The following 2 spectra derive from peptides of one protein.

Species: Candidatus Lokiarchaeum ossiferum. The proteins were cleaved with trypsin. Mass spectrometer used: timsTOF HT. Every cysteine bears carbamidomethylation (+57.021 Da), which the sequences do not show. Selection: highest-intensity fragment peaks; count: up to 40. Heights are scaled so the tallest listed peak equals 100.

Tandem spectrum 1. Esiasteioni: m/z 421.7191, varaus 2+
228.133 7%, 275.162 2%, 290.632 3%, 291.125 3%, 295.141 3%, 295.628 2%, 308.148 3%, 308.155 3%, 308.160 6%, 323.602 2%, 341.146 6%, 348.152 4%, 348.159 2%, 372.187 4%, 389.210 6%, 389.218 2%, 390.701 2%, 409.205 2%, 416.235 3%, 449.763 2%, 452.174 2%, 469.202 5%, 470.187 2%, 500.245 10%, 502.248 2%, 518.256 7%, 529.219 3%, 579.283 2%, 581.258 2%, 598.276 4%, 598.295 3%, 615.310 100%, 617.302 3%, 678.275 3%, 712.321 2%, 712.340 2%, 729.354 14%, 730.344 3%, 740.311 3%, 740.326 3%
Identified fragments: y3 +NQK (389.218), y4 +E (518.256), y5 +P (615.310), y5++ (308.160), y6 +N (729.354), b2 +IN (228.133), y3-NH3 (372.187), y4-H2O (500.245), y5-NH3 (598.276), y6-NH3 (712.321), internal NPE (341.146), internal PENQ (469.202)
Interpretation: INPENQK [95%]

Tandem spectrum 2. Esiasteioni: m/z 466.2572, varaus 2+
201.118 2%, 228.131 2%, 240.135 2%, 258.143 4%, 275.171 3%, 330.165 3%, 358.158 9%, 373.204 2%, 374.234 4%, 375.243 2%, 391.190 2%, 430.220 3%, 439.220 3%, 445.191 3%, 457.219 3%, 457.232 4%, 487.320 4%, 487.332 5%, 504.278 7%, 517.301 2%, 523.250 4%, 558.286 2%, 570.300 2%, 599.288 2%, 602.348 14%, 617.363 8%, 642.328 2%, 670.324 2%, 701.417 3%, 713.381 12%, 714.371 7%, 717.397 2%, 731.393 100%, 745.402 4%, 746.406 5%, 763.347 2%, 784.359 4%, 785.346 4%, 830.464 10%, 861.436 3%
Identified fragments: y2 +QK (275.171), y3 +V (374.234), y4 +I (487.320), y5 +D (602.348), y6 +E (731.393), y7 +V (830.464), b3 +TVE (330.165), b4 +D (445.191), y2-NH3 (258.143), y6-H2O (713.381), y6-NH3 (714.371), internal VQ (228.131), internal EDI (358.158)
Interpretation: TVEDIVQK [99%]
Likely also present: ADEILESR, 2+, precursor 466.74. Ions: y3 (391.190), y4 (504.278), y5 (617.363), y6 (746.406)

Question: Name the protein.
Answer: Transcription regulator TrmB N-terminal domain-containing protein (NEF87_000855, A0ABY6HMF9).

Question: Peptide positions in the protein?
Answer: TVEDIVQK (278-285), INPENQK (771-777).

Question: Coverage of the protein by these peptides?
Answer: They cover 15 of 894 residues (2%).